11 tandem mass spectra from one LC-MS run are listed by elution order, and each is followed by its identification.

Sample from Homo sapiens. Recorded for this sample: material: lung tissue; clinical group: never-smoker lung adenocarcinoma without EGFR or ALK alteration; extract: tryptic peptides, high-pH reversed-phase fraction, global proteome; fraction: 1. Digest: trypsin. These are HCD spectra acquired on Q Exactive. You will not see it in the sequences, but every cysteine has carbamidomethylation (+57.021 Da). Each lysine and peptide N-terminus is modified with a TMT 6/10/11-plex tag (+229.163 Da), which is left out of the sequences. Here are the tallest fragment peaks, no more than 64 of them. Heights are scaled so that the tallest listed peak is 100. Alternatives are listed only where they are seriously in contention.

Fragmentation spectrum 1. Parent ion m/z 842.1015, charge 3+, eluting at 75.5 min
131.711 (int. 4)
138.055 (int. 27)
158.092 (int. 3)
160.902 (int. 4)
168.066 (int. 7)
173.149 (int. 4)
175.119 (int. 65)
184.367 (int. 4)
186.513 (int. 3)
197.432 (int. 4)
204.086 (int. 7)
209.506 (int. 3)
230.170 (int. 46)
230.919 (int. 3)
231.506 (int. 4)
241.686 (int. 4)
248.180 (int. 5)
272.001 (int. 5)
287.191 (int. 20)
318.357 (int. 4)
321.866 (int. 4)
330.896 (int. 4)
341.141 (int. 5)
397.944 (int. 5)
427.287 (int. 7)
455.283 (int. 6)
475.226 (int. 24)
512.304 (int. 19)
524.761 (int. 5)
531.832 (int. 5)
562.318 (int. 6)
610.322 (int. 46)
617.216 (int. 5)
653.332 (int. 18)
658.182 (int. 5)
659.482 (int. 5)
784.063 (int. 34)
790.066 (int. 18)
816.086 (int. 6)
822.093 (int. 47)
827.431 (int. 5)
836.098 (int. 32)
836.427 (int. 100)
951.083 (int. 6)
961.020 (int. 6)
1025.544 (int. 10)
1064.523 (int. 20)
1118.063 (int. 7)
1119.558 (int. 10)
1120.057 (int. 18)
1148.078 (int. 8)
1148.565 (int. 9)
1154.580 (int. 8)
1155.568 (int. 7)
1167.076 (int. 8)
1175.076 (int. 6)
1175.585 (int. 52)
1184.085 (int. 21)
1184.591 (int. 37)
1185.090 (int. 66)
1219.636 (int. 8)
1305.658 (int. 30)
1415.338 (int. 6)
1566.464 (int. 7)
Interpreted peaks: [(836.427, "precursor-17^3"), (175.119, "y1"), (1175.585, "b20^2"), (230.170, "intact tag"), (610.322, "b11^2"), (836.098, "precursor-18^3"), (1305.658, "y10"), (475.226, "y4"), (287.191, "b1"), (512.304, "b4"), (653.332, "y10^2"), (1120.057, "y20^2 iso1"), (1025.544, "b17^2"), (1119.558, "y20^2"), (1167.076, "b20-17^2"), (1219.636, "b11"), (427.287, "a3"), (455.283, "b3"), (961.020, "b16^2"), (158.092, "y1-17")]
Match: GPAGPQGPRGDKGETGEQGDR (90%)

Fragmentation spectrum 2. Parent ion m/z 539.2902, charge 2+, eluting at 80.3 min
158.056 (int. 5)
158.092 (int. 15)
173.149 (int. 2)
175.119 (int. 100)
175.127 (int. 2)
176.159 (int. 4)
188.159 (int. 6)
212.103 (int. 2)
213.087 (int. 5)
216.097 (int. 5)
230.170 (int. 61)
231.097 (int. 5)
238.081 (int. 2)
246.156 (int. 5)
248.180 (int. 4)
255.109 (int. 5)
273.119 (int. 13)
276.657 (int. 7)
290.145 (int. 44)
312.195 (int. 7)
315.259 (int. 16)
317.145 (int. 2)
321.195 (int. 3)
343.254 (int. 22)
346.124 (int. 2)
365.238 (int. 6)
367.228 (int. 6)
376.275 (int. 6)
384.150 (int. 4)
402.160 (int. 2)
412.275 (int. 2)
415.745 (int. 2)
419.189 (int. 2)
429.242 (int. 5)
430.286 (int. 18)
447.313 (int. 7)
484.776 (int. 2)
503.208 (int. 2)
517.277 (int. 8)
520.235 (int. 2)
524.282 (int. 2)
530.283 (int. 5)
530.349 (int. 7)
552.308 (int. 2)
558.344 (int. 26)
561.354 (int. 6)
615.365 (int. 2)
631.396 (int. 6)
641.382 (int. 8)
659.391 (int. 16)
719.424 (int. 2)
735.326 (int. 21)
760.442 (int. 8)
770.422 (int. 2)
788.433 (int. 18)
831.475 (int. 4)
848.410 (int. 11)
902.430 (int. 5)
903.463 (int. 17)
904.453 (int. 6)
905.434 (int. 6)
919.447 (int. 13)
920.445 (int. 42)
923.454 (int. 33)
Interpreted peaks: [(175.119, "y1"), (230.170, "intact tag"), (290.145, "y2"), (558.344, "b3"), (343.254, "b1"), (735.326, "y6"), (430.286, "b2"), (788.433, "b5"), (903.463, "b6"), (659.391, "b4"), (315.259, "a1"), (158.092, "y1-17"), (273.119, "y2-17"), (641.382, "b4-18"), (760.442, "a5"), (530.349, "a3"), (631.396, "a4"), (216.097, "int(SQ)"), (530.283, "precursor-18^2"), (213.087, "int(TE-18)"), (231.097, "int(TE)"), (412.275, "b2-18"), (520.235, "y4"), (770.422, "b5-18"), (503.208, "y4-17"), (402.160, "y3-17"), (346.124, "int(TED)"), (317.145, "int(SQT)"), (419.189, "y3")]
Match: LSQTEDR (99%)

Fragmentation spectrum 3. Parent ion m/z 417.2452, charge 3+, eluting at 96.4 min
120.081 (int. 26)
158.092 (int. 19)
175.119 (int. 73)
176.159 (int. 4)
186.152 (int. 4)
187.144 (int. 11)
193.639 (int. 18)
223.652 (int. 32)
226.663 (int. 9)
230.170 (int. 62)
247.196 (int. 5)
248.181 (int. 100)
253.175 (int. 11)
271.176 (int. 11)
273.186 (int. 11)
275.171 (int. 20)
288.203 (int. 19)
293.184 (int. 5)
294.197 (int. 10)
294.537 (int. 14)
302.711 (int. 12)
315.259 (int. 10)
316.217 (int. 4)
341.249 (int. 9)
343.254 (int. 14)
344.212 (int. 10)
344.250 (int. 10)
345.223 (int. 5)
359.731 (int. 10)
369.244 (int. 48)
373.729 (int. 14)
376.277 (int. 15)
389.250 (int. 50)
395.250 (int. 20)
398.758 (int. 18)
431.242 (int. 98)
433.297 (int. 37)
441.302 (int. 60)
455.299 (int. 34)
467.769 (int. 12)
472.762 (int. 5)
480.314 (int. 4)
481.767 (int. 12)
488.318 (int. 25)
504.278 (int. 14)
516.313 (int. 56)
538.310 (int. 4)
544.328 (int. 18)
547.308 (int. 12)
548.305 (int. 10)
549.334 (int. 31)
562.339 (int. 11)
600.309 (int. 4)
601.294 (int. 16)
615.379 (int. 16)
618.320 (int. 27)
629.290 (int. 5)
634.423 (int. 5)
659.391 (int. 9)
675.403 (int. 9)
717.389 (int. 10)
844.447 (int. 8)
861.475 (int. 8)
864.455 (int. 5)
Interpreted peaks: [(431.242, "b5^2"), (175.119, "y1"), (230.170, "intact tag"), (516.313, "b2-17"), (389.250, "y3"), (618.320, "y5"), (120.081, "imm(F)"), (288.203, "y2"), (158.092, "y1-17"), (193.639, "b1^2"), (615.379, "b3-17"), (601.294, "y5-17"), (504.278, "y4"), (373.729, "b4^2"), (481.767, "b6^2"), (271.176, "y2-17"), (717.389, "y6"), (861.475, "b5"), (844.447, "b5-17"), (864.455, "y7"), (472.762, "b6-18^2"), (600.309, "y5-18"), (538.310, "b7^2")]
Match: RFVNDTLR (99%)

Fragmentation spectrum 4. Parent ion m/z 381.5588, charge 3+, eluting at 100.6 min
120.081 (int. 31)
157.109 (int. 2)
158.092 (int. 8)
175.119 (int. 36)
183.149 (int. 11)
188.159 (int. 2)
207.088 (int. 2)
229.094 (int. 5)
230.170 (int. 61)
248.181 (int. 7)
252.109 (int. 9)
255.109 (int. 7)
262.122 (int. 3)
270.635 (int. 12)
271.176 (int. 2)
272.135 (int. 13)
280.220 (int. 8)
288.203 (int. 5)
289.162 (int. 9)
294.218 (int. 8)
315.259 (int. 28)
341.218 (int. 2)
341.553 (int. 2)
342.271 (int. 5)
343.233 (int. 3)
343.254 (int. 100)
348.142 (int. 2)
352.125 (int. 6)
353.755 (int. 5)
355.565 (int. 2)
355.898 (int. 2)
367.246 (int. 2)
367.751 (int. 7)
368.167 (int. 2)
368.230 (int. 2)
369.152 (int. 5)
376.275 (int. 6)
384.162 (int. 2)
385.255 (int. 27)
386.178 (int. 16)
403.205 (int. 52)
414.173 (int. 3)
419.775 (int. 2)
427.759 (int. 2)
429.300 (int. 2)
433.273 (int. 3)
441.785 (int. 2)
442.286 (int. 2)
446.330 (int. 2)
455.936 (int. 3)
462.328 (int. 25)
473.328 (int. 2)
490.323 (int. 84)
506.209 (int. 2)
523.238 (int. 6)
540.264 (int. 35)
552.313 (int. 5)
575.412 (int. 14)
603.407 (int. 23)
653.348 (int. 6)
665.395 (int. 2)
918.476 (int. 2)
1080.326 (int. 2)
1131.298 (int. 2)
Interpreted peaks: [(343.254, "b1"), (490.323, "b2"), (230.170, "intact tag"), (403.205, "y3"), (175.119, "y1"), (540.264, "y4"), (120.081, "imm(F)"), (315.259, "a1"), (462.328, "a2"), (603.407, "b3"), (386.178, "y3-17"), (575.412, "a3"), (272.135, "y2-17"), (270.635, "y4^2"), (252.109, "int(HN)"), (289.162, "y2"), (158.092, "y1-17"), (653.348, "y5"), (523.238, "y4-17"), (229.094, "int(NN)"), (262.122, "y4-17^2"), (427.759, "b5^2"), (157.109, "y1-18")]
Match: LFLHNNR (99%)

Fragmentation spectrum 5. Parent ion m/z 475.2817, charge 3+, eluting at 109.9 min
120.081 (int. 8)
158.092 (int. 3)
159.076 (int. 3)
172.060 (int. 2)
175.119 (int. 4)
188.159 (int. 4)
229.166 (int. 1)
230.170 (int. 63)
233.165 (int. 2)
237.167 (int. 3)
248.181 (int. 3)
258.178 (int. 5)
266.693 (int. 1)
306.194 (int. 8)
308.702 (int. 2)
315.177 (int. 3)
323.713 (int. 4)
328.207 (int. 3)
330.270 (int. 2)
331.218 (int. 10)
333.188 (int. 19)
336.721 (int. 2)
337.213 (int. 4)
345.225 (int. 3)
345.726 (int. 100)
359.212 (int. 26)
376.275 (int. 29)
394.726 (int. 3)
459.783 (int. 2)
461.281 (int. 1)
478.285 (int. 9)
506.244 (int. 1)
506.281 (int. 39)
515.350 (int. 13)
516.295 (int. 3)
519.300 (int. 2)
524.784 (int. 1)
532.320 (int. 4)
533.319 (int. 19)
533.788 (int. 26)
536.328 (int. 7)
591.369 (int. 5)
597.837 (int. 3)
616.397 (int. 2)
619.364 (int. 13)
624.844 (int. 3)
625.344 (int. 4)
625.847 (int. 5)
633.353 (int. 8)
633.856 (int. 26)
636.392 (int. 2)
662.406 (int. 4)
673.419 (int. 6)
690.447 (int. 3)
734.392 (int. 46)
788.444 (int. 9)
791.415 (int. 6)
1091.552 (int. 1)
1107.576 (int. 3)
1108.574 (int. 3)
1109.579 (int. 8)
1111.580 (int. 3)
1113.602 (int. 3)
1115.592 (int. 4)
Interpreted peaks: [(345.726, "y4^2"), (230.170, "intact tag"), (734.392, "b4"), (506.281, "b2"), (376.275, "y1"), (359.212, "b1"), (533.319, "y7^2"), (619.364, "b3"), (515.350, "y2-17"), (331.218, "a1"), (478.285, "a2"), (788.444, "y5-17"), (120.081, "imm(F)"), (673.419, "y4-17"), (791.415, "b5"), (258.178, "y2-17^2"), (591.369, "a3"), (337.213, "y4-17^2"), (159.076, "int(GT)"), (315.177, "int(GTR)"), (394.726, "y5-17^2"), (690.447, "y4"), (459.783, "y6^2"), (336.721, "y4-18^2"), (308.702, "y3-17^2"), (616.397, "y3-17"), (266.693, "y2^2"), (524.784, "b7^2")]
Match: EFLDGTRK (99%)

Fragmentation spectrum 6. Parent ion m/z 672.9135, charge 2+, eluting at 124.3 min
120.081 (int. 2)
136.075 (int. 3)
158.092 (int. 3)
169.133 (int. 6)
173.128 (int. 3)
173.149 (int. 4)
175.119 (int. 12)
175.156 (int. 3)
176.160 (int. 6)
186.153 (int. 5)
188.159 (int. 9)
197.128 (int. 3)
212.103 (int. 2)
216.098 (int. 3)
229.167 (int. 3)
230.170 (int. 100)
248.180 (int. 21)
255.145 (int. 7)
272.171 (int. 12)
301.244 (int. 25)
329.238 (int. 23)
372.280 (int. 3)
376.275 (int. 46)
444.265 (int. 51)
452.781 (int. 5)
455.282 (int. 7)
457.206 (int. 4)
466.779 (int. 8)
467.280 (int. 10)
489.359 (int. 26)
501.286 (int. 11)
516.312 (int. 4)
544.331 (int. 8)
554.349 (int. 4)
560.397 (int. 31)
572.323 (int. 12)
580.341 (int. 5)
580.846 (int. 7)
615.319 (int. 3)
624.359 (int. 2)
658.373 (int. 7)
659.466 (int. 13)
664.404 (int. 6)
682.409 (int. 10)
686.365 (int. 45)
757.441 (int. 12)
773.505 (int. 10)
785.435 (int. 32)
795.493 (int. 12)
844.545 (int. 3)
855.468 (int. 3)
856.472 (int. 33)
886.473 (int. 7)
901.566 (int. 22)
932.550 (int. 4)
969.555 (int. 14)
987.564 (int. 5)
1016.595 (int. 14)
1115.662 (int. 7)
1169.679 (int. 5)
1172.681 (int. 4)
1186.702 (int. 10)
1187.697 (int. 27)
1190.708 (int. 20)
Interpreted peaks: [(230.170, "intact tag"), (444.265, "b2"), (376.275, "y1"), (686.365, "b5"), (856.472, "b7"), (785.435, "b6"), (560.397, "y3"), (489.359, "y2"), (301.244, "a1"), (329.238, "b1"), (901.566, "y7"), (969.555, "b8"), (1016.595, "y8"), (659.466, "y4"), (757.441, "a6"), (572.323, "b4"), (501.286, "b3"), (773.505, "y5"), (544.331, "a4"), (658.373, "a5"), (664.404, "precursor-17^2"), (844.545, "y6")]
Match: VDGANVALK (99%)

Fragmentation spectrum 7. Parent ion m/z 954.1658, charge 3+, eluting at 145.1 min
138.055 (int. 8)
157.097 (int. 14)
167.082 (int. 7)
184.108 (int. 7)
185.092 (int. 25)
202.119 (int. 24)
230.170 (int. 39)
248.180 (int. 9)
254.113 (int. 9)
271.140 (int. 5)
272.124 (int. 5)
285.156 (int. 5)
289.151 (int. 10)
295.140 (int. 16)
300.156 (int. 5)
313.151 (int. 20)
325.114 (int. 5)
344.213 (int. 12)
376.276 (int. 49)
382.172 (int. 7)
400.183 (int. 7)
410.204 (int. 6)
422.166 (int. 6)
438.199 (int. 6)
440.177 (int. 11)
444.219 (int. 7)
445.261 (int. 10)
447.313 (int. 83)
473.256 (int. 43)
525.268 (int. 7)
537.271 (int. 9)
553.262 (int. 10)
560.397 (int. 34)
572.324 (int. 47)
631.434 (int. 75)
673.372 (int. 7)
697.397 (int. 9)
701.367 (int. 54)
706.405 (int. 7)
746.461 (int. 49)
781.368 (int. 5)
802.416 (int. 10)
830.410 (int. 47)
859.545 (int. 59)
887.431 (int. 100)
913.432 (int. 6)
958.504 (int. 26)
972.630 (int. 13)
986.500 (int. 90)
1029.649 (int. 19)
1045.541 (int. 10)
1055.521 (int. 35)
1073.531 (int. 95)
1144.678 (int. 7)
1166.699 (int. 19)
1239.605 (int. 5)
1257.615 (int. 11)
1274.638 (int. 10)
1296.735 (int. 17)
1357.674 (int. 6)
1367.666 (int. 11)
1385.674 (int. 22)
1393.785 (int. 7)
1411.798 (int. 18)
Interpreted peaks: [(887.431, "b6"), (1073.531, "b8"), (986.500, "b7"), (447.313, "y2"), (631.434, "y4"), (859.545, "y6"), (701.367, "b4"), (376.276, "y1"), (746.461, "y5"), (572.324, "b3"), (830.410, "b5"), (473.256, "b2"), (230.170, "intact tag"), (1055.521, "b8-18"), (560.397, "y3"), (958.504, "a7"), (185.092, "int(SP)"), (1385.674, "b11"), (313.151, "int(PSQ)"), (1029.649, "y8"), (1411.798, "y12-64"), (295.140, "int(PSQ-18)"), (157.097, "int(GV)"), (972.630, "y7"), (344.213, "b1"), (1367.666, "b11-18"), (1257.615, "b10"), (445.261, "a2"), (802.416, "a5"), (1045.541, "a8"), (254.113, "int(SPS-18)"), (167.082, "int(SP-18)"), (400.183, "int(SPSQ)"), (673.372, "a4"), (1144.678, "y9"), (410.204, "int(PSQP)"), (1357.674, "a11"), (272.124, "int(SPS)"), (1239.605, "b10-18"), (300.156, "int(LDA)")]
Match: NEVEEGVSPSQPSM(ox)DGILDAIAK (90%)

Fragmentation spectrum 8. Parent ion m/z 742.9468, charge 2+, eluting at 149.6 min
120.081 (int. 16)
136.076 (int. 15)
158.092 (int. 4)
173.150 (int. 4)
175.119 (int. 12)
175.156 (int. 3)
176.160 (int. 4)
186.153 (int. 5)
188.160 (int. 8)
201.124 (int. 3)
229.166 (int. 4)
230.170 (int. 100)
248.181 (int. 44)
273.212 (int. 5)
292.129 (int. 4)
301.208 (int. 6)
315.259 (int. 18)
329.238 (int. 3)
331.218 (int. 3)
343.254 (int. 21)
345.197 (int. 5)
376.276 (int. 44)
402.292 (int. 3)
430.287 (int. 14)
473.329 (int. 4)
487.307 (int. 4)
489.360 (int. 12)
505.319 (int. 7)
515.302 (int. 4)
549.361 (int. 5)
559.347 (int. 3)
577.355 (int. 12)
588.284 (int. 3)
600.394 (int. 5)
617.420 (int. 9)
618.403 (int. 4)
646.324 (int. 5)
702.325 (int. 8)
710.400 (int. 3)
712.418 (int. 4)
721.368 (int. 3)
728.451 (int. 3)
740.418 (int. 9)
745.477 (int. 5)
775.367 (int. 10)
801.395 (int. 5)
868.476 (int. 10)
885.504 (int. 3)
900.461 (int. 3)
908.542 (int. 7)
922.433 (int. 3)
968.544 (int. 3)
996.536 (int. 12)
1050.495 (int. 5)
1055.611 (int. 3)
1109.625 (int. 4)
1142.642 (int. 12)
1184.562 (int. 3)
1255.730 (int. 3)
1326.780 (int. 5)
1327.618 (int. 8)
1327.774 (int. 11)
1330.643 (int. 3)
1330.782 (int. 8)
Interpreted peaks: [(230.170, "intact tag"), (376.276, "y1"), (343.254, "b1"), (315.259, "a1"), (120.081, "imm(F)"), (136.076, "imm(Y)"), (430.287, "b2"), (996.536, "b6"), (489.360, "y2"), (1142.642, "y7"), (577.355, "b3"), (868.476, "b5"), (740.418, "b4"), (617.420, "y3"), (908.542, "y5"), (549.361, "a3"), (745.477, "y4"), (600.394, "y3-17"), (1109.625, "b7"), (292.129, "int(YQ)"), (1055.611, "y6"), (559.347, "b3-18"), (402.292, "a2"), (728.451, "y4-17"), (968.544, "a6")]
Match: ISFYQQIK (99%)

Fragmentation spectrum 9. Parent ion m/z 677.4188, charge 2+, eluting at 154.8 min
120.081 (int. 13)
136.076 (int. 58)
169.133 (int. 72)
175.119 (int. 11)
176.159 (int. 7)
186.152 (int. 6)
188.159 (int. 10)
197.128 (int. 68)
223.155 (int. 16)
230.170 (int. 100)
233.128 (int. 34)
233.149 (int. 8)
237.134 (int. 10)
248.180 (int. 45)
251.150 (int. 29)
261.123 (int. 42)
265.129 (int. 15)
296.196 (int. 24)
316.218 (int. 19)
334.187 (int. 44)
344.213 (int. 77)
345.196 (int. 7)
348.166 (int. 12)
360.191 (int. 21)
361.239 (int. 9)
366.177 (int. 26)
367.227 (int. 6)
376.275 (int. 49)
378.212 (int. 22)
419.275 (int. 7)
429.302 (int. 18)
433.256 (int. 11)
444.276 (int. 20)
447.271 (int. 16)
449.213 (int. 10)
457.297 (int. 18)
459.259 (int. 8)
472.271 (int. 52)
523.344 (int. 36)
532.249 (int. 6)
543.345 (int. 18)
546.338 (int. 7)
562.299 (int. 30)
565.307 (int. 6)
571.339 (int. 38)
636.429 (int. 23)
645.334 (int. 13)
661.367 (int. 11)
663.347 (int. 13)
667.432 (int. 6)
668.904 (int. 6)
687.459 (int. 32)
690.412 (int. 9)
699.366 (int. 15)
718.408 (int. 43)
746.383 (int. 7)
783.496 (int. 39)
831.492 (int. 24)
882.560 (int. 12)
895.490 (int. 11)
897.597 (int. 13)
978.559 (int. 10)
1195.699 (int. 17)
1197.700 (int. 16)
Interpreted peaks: [(230.170, "intact tag"), (344.213, "b1"), (472.271, "b2"), (376.275, "y1"), (718.408, "b4"), (783.496, "y4"), (571.339, "b3"), (523.344, "y2"), (831.492, "b5"), (636.429, "y3"), (444.276, "a2"), (316.218, "a1"), (543.345, "a3"), (120.081, "imm(F)"), (882.560, "y5"), (978.559, "b6"), (690.412, "a4"), (668.904, "precursor-17^2")]
Match: NQVFLFK (99%)

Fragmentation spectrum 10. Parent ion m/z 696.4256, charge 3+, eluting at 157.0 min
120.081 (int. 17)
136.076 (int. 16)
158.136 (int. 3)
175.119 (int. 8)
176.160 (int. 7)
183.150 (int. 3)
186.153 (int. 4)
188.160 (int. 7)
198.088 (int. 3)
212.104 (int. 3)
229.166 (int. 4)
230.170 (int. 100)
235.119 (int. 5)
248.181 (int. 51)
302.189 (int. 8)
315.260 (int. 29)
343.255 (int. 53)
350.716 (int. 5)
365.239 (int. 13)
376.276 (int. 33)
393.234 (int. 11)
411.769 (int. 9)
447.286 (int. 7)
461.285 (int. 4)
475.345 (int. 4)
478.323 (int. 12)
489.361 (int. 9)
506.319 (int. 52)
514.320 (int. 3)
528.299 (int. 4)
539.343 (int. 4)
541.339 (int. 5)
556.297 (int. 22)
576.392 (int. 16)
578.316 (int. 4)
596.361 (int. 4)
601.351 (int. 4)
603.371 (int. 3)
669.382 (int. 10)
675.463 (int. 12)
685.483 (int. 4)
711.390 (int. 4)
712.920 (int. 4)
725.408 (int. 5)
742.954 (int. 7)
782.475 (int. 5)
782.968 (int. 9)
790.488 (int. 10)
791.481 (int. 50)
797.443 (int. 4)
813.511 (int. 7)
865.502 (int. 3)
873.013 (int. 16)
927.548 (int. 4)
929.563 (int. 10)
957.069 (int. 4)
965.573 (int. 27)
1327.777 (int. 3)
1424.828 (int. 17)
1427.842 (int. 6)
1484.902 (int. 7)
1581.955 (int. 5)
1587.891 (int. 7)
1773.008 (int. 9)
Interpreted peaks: [(230.170, "intact tag"), (343.255, "b1"), (506.319, "b2"), (791.481, "y12^2"), (376.276, "y1"), (315.260, "a1"), (873.013, "y13^2"), (576.392, "y3"), (136.076, "imm(Y)"), (478.323, "a2"), (675.463, "y4"), (790.488, "y5"), (929.563, "y6-17"), (489.361, "y2"), (782.968, "y12-17^2"), (742.954, "y11^2"), (1484.902, "y11"), (813.511, "b5"), (1581.955, "y12"), (782.475, "y12-18^2"), (927.548, "b6"), (603.371, "b3")]
Match: LYPPLNTIRDVSLK (99%)

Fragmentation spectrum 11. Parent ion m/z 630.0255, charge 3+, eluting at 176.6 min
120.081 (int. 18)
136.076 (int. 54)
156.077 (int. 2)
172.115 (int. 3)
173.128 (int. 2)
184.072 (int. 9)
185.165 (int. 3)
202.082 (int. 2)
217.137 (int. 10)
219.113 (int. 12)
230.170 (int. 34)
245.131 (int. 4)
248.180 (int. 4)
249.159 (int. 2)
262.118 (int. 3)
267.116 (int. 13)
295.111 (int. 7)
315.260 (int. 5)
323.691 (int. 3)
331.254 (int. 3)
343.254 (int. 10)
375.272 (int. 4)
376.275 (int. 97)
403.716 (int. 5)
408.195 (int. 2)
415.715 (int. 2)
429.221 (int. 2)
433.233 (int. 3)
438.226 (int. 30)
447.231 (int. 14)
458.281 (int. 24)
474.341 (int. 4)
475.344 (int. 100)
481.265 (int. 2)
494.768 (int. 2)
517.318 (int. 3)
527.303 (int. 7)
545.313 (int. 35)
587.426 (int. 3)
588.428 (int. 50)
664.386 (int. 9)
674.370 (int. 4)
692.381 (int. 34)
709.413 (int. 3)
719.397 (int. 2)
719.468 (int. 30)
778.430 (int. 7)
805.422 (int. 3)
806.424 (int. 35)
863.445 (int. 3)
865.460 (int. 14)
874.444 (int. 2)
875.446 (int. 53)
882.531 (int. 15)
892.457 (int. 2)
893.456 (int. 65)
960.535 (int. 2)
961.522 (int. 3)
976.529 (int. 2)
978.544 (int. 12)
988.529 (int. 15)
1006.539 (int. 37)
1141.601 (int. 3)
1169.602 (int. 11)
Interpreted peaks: [(475.344, "y2"), (376.275, "y1"), (893.456, "b6"), (136.076, "imm(Y)"), (875.446, "b6-18"), (588.428, "y3"), (1006.539, "b7"), (806.424, "b5"), (545.313, "b3"), (230.170, "intact tag"), (692.381, "b4"), (719.468, "y4"), (458.281, "b2"), (120.081, "imm(F)"), (882.531, "y5"), (988.529, "b7-18"), (865.460, "a6"), (267.116, "int(YM-28)"), (978.544, "a7"), (1169.602, "b8"), (217.137, "int(ML-28)"), (343.254, "b1"), (184.072, "int(NS-18)"), (664.386, "a4"), (527.303, "b3-18"), (778.430, "a5"), (295.111, "int(YM)"), (315.260, "a1"), (674.370, "b4-18"), (245.131, "int(ML)"), (517.318, "a3"), (1141.601, "a8"), (262.118, "int(FN)"), (202.082, "int(NS)"), (408.195, "int(LYM)")]
Match: IDSFNSLYMLVK (99%)